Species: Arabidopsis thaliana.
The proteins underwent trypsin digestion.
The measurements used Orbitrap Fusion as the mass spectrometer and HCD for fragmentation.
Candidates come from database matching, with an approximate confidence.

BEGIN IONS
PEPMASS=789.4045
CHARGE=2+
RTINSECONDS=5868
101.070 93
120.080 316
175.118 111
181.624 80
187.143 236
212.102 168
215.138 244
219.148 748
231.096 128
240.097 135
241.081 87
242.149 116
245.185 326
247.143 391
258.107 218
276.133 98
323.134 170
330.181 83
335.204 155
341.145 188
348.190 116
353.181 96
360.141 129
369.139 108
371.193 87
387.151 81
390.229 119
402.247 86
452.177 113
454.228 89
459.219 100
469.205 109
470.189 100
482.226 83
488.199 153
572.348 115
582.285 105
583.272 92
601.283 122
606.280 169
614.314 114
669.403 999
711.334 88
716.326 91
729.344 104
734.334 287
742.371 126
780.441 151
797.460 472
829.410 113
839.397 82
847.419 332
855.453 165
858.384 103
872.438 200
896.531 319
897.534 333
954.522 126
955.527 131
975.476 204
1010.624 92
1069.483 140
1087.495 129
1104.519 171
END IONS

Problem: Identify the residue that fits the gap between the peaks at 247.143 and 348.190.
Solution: Gap of 101.047 observed, consistent with residue mass 101.048 for threonine (T).

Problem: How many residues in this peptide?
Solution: 13 residues in total.

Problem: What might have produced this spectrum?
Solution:
- FVTEEQLQEQTLI - 99%

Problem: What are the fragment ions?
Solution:
245.185 → y2
247.143 → b2
348.190 → b3
606.280 → b5
734.334 → b6
847.419 → b7
975.476 → b8
1104.519 → b9
954.522 → y8-18
330.181 → b3-18
459.219 → b4-18
716.326 → b6-18
829.410 → b7-18
1087.495 → b9-17
219.148 → a2
353.181 → internal-EQL-18
360.141 → internal-TEE
369.139 → internal-EEQ-18
371.193 → internal-EQL
387.151 → internal-EEQ
488.199 → internal-TEEQ
101.070 → imm Q
120.080 → imm F
955.527 → y8-18+i

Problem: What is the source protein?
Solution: Carotenoid 9,10(9',10')-cleavage dioxygenase 1 (CCD1, O65572), residues 526 to 538 (not unique: other genes encoding it, 2).

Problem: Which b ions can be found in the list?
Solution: b2, b3, b5, b6, b7, b8 and b9.

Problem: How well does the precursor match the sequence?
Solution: Taking 789.4065 as the calculated m/z, the error equals -2.5 ppm.

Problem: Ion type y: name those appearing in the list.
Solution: y2.